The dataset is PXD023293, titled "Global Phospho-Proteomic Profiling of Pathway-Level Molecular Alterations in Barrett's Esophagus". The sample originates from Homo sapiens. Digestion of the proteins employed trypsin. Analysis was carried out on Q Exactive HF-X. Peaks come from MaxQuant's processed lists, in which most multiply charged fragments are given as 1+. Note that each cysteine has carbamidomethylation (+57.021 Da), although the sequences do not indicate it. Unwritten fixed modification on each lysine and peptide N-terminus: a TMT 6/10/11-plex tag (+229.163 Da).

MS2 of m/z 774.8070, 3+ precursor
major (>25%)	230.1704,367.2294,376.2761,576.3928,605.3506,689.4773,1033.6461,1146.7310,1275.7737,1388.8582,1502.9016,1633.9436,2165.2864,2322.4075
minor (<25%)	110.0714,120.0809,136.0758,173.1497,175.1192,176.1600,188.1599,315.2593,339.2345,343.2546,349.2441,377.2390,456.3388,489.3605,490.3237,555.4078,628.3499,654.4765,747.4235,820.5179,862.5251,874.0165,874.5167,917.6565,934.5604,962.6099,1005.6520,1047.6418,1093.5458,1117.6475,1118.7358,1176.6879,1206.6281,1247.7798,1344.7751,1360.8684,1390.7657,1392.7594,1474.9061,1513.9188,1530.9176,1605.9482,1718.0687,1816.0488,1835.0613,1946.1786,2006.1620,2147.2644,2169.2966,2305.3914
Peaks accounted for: y1 at 376.2761; y2 at 489.3605; y3 at 576.3928; y4 at 689.4773; y5 at 820.5179; y6 at 934.5604; y7 at 1047.6418; y8 at 1176.6879; y11 at 1718.0687; y13 at 1946.1786; b1 at 377.2390; b2 at 490.3237; b3 at 605.3506; b4 at 962.6099; b5 at 1033.6461; b6 at 1146.7310; b7 at 1275.7737; b8 at 1388.8582; b9 at 1502.9016; b10 at 1633.9436; b11 2+ at 874.0165; b12-H2O at 1816.0488; a1 at 349.2441; a5 at 1005.6520; a6 at 1118.7358; a7 at 1247.7798; a8 at 1360.8684; a9 at 1474.9061; a10 at 1605.9482; p at 2322.4075; immonium F at 120.0809; intact tag at 230.1704
Proposed peptides:
#1 FLDKALELNMLSLK, 99%
Modifications: only the fixed ones
Chemical formula: C99[13C]12H187N20[15N]3O27S
Calculated mass: 2321.4001 Da
Precursor error: -0.4 ppm
Matched intensity: 72%
Bonds covered: 13 of 13
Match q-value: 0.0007
Protein's organism: Homo sapiens